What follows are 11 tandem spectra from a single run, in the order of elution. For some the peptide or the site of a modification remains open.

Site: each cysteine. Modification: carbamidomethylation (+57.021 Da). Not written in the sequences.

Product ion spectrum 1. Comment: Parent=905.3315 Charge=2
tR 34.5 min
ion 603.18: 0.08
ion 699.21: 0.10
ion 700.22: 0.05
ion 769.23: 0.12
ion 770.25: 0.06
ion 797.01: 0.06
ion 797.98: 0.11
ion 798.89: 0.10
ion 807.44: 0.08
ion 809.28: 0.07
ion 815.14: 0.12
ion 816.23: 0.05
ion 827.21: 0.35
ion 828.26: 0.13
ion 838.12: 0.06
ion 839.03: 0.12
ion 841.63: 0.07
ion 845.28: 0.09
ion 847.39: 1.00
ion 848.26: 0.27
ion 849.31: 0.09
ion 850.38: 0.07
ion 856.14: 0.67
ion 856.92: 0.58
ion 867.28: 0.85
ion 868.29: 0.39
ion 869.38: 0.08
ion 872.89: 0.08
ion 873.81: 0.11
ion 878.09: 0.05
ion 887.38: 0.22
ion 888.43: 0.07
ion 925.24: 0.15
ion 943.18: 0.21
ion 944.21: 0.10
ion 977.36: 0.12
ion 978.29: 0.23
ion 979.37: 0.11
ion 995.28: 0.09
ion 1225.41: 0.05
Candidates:
  SQS[Phospho]SDTEQPS[Phospho]PTSGGGK - possible
  SQSS[Phospho]DTEQPS[Phospho]PTSGGGK - unlikely
  S[Phospho]QSSDTEQPS[Phospho]PTSGGGK - unlikely
Same sequence; the site is what is uncertain.
Observed mass: 1808.648 Da
Interpreted peaks, taking the likeliest candidate: 867.28 y9; 856.14 precursor-98^2; 868.29 y9 isotope; 978.29 y10-17; 943.18 b8; 925.24 b8-18; 769.23 y9-98; 815.14 b7; 977.36 y10-18; 979.37 y10-17 isotope; 797.98 b7-17 or y15^2; 944.21 b8 isotope; 845.28 b8-98; 995.28 y10; 603.18 y7; 797.01 b7-18; 1225.41 y12; 816.23 b7 isotope

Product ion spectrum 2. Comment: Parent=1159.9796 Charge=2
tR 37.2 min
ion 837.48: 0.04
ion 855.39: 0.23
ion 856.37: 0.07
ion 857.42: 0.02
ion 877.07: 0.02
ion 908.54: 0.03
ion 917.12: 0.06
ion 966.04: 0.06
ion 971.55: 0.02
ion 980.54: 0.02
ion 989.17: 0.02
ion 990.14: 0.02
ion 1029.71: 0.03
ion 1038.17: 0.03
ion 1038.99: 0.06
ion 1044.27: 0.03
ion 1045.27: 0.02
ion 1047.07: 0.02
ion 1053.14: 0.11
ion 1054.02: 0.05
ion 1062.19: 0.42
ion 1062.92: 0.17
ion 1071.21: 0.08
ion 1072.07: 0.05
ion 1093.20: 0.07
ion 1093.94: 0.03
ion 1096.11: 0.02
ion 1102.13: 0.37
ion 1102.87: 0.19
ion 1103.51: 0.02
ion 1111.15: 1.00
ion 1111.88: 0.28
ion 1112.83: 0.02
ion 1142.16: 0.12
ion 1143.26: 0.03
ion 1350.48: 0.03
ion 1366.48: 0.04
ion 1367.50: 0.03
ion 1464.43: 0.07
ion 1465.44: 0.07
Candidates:
  ATTDNS[Phospho]PSS[Phospho]KAEDGPAKEEPK - possible
  ATTDNS[Phospho]PS[Phospho]SKAEDGPAKEEPK - unlikely
  ATTDNSPS[Phospho]S[Phospho]KAEDGPAKEEPK - unlikely
Same sequence; the site is what is uncertain.
Observed mass: 2317.945 Da
Interpreted peaks, taking the likeliest candidate: 1111.15 precursor-98^2; 855.39 y8; 1464.43 b13; 856.37 y8 isotope; 1465.44 b13 isotope; 966.04 y17^2; 1366.48 b13-98

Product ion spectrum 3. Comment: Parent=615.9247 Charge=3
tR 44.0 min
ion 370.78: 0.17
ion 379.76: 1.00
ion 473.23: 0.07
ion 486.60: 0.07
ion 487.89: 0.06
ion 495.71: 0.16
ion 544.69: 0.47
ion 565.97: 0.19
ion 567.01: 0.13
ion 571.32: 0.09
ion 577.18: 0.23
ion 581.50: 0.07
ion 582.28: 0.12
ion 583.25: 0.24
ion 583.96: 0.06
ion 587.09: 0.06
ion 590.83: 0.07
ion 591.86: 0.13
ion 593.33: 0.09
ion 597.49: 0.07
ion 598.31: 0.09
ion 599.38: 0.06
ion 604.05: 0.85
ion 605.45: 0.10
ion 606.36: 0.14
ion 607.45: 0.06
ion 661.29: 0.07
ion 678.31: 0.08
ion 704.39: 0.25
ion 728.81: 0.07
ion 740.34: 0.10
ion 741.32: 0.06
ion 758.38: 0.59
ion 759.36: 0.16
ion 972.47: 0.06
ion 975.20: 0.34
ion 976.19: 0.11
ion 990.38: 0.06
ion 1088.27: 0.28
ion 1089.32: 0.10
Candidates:
  TQS[Phospho]SSCEDLPSTTQPK - unlikely
  TQSS[Phospho]SCEDLPSTTQPK - unlikely
  T[Phospho]QSSSCEDLPSTTQPK - unlikely
  TQSSS[Phospho]CEDLPSTTQPK - unlikely
Same sequence; the site is what is uncertain.
Observed mass: 1844.752 Da
Interpreted peaks, taking the likeliest candidate: 379.76 y7^2; 758.38 y7; 544.69 b9^2; 975.20 b8; 1088.27 b9; 583.25 precursor-98^3; 759.36 y7 isotope; 495.71 b9-98^2; 976.19 b8 isotope; 1089.32 b9 isotope; 740.34 y7-18; 571.32 b5; 593.33 b10^2; 678.31 b12-18^2; 661.29 y6; 728.81 b13-18^2; 990.38 b9-98

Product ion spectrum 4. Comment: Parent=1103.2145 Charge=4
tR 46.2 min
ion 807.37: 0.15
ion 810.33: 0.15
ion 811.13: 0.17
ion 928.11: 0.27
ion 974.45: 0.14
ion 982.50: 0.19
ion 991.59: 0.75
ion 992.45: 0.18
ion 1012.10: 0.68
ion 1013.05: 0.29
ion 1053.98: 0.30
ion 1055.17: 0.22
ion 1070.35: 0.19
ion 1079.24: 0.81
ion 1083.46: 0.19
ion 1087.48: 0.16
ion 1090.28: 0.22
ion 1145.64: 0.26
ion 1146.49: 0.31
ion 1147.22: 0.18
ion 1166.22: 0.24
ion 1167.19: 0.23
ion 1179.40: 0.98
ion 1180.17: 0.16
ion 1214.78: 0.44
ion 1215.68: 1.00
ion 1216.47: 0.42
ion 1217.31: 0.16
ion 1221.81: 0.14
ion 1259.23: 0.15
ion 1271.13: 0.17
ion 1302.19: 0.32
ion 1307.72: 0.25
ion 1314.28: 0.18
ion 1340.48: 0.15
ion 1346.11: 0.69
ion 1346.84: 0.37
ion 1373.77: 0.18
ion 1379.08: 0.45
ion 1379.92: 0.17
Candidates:
  M[Oxidation]QVDQEEPHTEEQQQQPQT[Phospho]PAENKAESEEMETSQAGSK - likely
  M[Oxidation]QVDQEEPHT[Phospho]EEQQQQPQTPAENKAESEEMETSQAGSK - unlikely
Same sequence; the site is what is uncertain.
Observed mass: 4408.829 Da
Interpreted peaks, taking the likeliest candidate: 991.59 b16^2; 1346.11 y35^3; 1012.10 y19^2; 1379.08 y36^3; 1214.78 y22^2; 1146.49 y30^3 or y31-98^3; 1145.64 b19-98^2; 1307.72 y34^3 or b33^3; 1166.22 y22-98^2 or y21^2; 1340.48 b11; 807.37 y8

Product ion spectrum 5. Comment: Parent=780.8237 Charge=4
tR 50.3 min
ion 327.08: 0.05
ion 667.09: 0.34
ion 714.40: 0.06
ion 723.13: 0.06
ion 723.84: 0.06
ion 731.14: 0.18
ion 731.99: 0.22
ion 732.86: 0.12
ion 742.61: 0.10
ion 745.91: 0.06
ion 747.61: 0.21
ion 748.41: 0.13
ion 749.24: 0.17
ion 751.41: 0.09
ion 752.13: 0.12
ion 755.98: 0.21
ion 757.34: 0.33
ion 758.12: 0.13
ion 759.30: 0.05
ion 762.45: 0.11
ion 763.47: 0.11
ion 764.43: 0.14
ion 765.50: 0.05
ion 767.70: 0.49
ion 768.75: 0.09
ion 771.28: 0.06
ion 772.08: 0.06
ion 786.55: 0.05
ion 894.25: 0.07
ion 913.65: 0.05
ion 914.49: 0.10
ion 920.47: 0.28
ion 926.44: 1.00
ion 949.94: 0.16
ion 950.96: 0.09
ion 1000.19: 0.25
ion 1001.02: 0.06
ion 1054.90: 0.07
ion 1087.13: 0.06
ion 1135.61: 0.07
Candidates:
  DGTAPPPQSPSSPGSGQDEDWSDEES[Phospho]PRK - possible
  DGTAPPPQSPSSPGSGQDEDWS[Phospho]DEESPRK - unlikely
  DGTAPPPQSPSSPGS[Phospho]GQDEDWSDEESPRK - unlikely
  DGTAPPPQSPSS[Phospho]PGSGQDEDWSDEESPRK - unlikely
Same sequence; the site is what is uncertain.
Observed mass: 3119.266 Da
Interpreted peaks, taking the likeliest candidate: 926.44 y25^3; 667.09 y17^3; 757.34 y20^3; 1000.19 y17^2; 949.94 y26^3; 764.43 b8; 1135.61 y20^2; 327.08 b4-18; 765.50 b8 isotope

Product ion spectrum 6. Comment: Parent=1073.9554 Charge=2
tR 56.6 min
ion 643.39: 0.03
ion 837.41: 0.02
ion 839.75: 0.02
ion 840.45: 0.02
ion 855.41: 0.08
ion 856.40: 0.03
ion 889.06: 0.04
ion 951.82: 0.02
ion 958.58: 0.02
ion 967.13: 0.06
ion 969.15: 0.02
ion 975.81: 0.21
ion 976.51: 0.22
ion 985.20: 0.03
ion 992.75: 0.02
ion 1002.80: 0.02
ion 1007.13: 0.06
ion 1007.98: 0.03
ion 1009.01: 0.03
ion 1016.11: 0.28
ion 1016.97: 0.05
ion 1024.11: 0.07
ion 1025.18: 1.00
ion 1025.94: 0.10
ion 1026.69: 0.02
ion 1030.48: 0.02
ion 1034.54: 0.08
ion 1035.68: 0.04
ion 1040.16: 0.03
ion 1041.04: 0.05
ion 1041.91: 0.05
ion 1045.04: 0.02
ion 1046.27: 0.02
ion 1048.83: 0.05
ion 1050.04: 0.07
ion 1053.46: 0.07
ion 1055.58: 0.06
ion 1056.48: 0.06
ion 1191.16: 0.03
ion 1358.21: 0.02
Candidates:
  GSLIS[Phospho]TDS[Phospho]GNSLPDRNPEK - unlikely
  GS[Phospho]LISTDS[Phospho]GNSLPDRNPEK - unlikely
  GSLIS[Phospho]TDSGNS[Phospho]LPDRNPEK - unlikely
  GSLIS[Phospho]T[Phospho]DSGNSLPDRNPEK - unlikely
Same sequence; the site is what is uncertain.
Observed mass: 2145.896 Da
Interpreted peaks, taking the likeliest candidate: 1025.18 precursor-98^2; 855.41 y7; 1055.58 y9; 889.06 y15^2; 856.40 y7 isotope; 643.39 y5

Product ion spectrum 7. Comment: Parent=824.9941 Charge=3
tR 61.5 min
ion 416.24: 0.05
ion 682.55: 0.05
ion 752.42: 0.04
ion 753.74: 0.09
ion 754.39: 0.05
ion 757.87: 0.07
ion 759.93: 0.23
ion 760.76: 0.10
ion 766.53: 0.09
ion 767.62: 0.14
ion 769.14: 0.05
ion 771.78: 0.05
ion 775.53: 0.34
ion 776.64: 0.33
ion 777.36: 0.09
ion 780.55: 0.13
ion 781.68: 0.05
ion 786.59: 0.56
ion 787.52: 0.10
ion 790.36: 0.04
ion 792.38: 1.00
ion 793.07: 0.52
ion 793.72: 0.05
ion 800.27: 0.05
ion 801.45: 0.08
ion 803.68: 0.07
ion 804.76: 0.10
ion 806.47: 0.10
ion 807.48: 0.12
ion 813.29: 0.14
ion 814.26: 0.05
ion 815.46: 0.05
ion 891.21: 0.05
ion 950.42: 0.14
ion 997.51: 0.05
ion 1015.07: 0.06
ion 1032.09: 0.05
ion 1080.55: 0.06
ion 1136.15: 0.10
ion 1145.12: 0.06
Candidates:
  IAELEEERS[Phospho]QGSTS[Phospho]NSDWM[Oxidation]K - unlikely
  IAELEEERSQGS[Phospho]TS[Phospho]NSDWM[Oxidation]K - unlikely
  IAELEEERS[Phospho]QGS[Phospho]TSNSDWM[Oxidation]K - unlikely
  IAELEEERS[Phospho]QGSTSNS[Phospho]DWM[Oxidation]K - unlikely
Same sequence; the site is what is uncertain.
Observed mass: 2471.960 Da
Interpreted peaks, taking the likeliest candidate: 792.38 precursor-98^3; 950.42 y15-18^2; 1136.15 y18-18^2; 1080.55 y17^2; 1145.12 y18^2; 997.51 b17^2; 891.21 b16-98^2; 752.42 y12^2; 790.36 b14-98^2

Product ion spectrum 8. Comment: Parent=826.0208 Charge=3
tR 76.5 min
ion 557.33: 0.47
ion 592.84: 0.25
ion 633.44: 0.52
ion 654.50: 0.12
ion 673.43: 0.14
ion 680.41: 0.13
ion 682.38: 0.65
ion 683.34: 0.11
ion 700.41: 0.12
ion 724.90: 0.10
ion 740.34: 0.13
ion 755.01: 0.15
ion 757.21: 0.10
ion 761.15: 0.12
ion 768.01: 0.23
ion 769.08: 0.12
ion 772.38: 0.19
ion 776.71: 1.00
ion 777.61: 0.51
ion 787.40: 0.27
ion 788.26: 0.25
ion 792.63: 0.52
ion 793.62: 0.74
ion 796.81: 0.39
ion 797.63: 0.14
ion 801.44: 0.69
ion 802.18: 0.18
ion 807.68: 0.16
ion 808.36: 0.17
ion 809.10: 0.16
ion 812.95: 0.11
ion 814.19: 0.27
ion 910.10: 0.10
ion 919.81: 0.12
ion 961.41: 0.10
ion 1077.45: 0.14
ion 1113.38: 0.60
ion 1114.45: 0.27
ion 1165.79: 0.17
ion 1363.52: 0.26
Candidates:
  RLS[Phospho]PWEDLSQAPTM[Oxidation]DS[Phospho]PLEK - likely
  RLSPWEDLS[Phospho]QAPTM[Oxidation]DS[Phospho]PLEK - unlikely
Same sequence; the site is what is uncertain.
Observed mass: 2475.041 Da
Interpreted peaks, taking the likeliest candidate: 793.62 precursor-98^3; 682.38 b11^2; 1113.38 y9; 633.44 b11-98^2; 557.33 y9^2; 814.19 y14^2; 1114.45 y9 isotope; 1363.52 b11; 592.84 y10^2; 768.01 y6; 772.38 b13-18^2; 1165.79 b19^2; 1077.45 b8; 673.43 b11-18^2; 769.08 y6 isotope; 700.41 y12^2; 757.21 y13^2

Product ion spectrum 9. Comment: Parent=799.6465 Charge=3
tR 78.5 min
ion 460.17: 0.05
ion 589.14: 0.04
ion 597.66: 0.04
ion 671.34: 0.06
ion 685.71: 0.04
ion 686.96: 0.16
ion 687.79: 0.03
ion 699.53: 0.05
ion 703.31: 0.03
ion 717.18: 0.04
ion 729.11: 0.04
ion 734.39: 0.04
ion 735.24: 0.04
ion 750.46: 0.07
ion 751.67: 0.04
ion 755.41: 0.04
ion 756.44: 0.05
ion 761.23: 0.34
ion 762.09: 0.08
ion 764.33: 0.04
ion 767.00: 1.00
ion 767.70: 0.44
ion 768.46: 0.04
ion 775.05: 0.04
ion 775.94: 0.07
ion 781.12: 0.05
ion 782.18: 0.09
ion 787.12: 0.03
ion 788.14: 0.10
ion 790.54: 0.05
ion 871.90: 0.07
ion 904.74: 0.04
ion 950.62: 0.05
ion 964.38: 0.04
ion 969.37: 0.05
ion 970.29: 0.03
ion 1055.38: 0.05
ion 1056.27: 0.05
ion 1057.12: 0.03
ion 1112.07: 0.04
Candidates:
  DSDRDDFLDDFGS[Phospho]ENEGDLR - confident
Backbone bonds with an ion: 7 of 19 | Observed mass: 2395.918 Da
Interpreted peaks: 767.00 precursor-98^3; 761.23 y19^3; 686.96 b6-17; 671.34 b11^2; 1056.27 y9; 969.37 b16^2; 1055.38 b18^2; 460.17 y4; 717.18 y12^2; 964.38 b8; 734.39 b13-98^2; 597.66 b10^2; 703.31 y6; 1057.12 y9 isotope; 687.79 b6-17 isotope

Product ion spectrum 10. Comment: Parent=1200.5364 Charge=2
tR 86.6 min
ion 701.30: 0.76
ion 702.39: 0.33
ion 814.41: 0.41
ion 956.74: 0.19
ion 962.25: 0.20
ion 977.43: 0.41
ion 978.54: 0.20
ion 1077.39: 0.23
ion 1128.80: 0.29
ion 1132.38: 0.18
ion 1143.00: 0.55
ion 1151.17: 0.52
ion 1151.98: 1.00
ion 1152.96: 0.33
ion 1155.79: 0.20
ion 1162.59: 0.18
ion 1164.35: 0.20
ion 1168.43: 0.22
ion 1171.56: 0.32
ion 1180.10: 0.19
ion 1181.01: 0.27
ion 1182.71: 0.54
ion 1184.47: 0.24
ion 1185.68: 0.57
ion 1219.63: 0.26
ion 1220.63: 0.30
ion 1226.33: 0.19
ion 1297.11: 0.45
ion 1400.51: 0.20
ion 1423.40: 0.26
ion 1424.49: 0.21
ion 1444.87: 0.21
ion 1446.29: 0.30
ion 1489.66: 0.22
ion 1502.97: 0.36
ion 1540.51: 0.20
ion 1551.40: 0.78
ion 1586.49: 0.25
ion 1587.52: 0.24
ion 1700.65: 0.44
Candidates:
  [Gln->pyro-Glu]-QNS[Phospho]ATESAESIEIYIPEAQTR - unlikely
  [Gln->pyro-Glu]-QNSATES[Phospho]AESIEIYIPEAQTR - unlikely
  [Gln->pyro-Glu]-QNSATESAES[Phospho]IEIYIPEAQTR - unlikely
  [Gln->pyro-Glu]-QNSAT[Phospho]ESAESIEIYIPEAQTR - unlikely
Same sequence; the site is what is uncertain.
Observed mass: 2399.058 Da
Interpreted peaks, taking the likeliest candidate: 1151.98 precursor-98^2; 701.30 y6; 977.43 y8; 814.41 y7; 702.39 y6 isotope; 1219.63 y10; 1423.40 b13; 1586.49 b14; 1587.52 b14 isotope; 1424.49 b13 isotope; 1164.35 b11-17; 978.54 y8 isotope

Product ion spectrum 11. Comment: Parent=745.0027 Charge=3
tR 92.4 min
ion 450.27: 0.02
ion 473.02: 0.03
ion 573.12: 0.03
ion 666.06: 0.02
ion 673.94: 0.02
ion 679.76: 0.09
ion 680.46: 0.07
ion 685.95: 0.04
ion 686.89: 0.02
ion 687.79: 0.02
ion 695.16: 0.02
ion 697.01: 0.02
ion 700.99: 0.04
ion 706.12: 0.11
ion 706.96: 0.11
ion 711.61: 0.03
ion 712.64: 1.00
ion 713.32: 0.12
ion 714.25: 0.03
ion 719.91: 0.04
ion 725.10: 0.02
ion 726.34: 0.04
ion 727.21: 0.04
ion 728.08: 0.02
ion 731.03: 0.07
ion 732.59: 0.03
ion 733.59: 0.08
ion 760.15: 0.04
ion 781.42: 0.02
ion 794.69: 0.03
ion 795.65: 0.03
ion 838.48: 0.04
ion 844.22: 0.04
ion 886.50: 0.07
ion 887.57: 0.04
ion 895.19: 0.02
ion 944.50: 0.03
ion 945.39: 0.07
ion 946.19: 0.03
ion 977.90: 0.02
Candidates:
  [Gln->pyro-Glu]-QRS[Phospho]LS[Phospho]TSGESLYHVLGLDK - unlikely
  [Gln->pyro-Glu]-QRS[Phospho]LSTS[Phospho]GESLYHVLGLDK - unlikely
  [Gln->pyro-Glu]-QRS[Phospho]LSTSGES[Phospho]LYHVLGLDK - unlikely
  [Gln->pyro-Glu]-QRSLS[Phospho]TS[Phospho]GESLYHVLGLDK - unlikely
Same sequence; the site is what is uncertain.
Observed mass: 2231.986 Da
Interpreted peaks, taking the likeliest candidate: 712.64 precursor-98^3; 944.50 y8; 781.42 y7; 450.27 b4-98

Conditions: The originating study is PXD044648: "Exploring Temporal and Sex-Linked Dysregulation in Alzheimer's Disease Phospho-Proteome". The sample material stems from Mus musculus. Experimental condition: material: hippocampus; time: 9 months of age; extract: TiO2-enriched phosphopeptides. Digest: trypsin. Acquired on LTQ Orbitrap Elite with CID. MS2 resolution: low (0.5 m/z tolerance).